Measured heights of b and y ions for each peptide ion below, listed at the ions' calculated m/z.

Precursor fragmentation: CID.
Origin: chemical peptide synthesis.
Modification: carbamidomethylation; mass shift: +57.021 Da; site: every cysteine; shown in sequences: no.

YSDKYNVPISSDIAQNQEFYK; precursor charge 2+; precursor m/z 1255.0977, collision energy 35
457.245 = 300 y3+;
494.225 = 300 b4+;
586.287 = 200 y4+;
657.288 = 600 b5+;
714.346 = 200 y5+;
771.331 = 400 b6+;
828.389 = 500 y6+;
870.399 = 4399 b7+;
956.447 = 400 y7+;
967.452 = 100 b8+;
1027.484 = 1300 y8+;
1072.537 = 1300 y18++;
1080.536 = 900 b9+;
1100.513 = 100 b19++;
1130.050 = 400 y19++;
1140.568 = 1500 y9+;
1167.568 = 300 b10+;
1173.566 = 200 y20++;
1182.045 = 200 b20++;
1342.627 = 500 y11+;
1369.627 = 900 b12+;
1429.659 = 1400 y12+;
1482.711 = 600 b13+;
1542.743 = 200 y13+;
1553.748 = 200 b14+;
1639.796 = 9999 y14+;
1681.807 = 200 b15+;
1738.865 = 700 y15+;
1795.850 = 200 b16+;
1852.908 = 600 y16+

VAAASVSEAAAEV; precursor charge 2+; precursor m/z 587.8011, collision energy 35
242.150 = 571 b3+;
247.129 = 1714 y2+;
313.187 = 1143 b4+;
318.166 = 3427 y3+;
389.203 = 2285 y4+;
400.219 = 1428 b5+;
460.240 = 2285 y5+;
499.287 = 7426 b6+;
676.315 = 6282 y7+;
715.362 = 2571 b8+;
775.383 = 857 y8+;
786.399 = 3713 b9+;
857.436 = 9999 b10+;
862.415 = 857 y9+;
928.473 = 5997 b11+;
933.452 = 571 y10+;
1057.516 = 6568 b12+

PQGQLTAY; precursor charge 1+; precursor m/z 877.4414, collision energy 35
283.140 = 612 b3+;
354.166 = 204 y3+;
411.199 = 5102 b4+;
467.250 = 510 y4+;
524.283 = 4794 b5+;
595.309 = 510 y5+;
625.330 = 3774 b6+;
652.330 = 1327 y6+;
696.367 = 9999 b7+;
780.389 = 510 y7+

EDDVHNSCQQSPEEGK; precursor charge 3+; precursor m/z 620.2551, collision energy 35
204.134 = 784 y2+;
280.140 = 980 y5++;
323.656 = 784 y6++;
333.177 = 588 y3+;
387.685 = 784 y7++;
399.157 = 1177 b7++;
451.714 = 980 y8++;
462.219 = 196 y4+;
479.172 = 980 b8++;
531.730 = 784 y9++;
543.201 = 1765 b9++;
559.272 = 7450 y5+;
575.246 = 392 y10++;
596.231 = 1177 b5+;
607.231 = 2157 b10++;
632.267 = 784 y11++;
646.304 = 9999 y6+;
650.747 = 980 b11++;
699.273 = 196 b12++;
700.797 = 392 y12++;
750.331 = 392 y13++;
763.794 = 392 b13++;
774.363 = 3725 y7+;
797.306 = 196 b7+;
807.844 = 1568 y14++;
828.316 = 588 b14++;
865.358 = 196 y15++;
902.421 = 1372 y8+;
957.337 = 392 b8+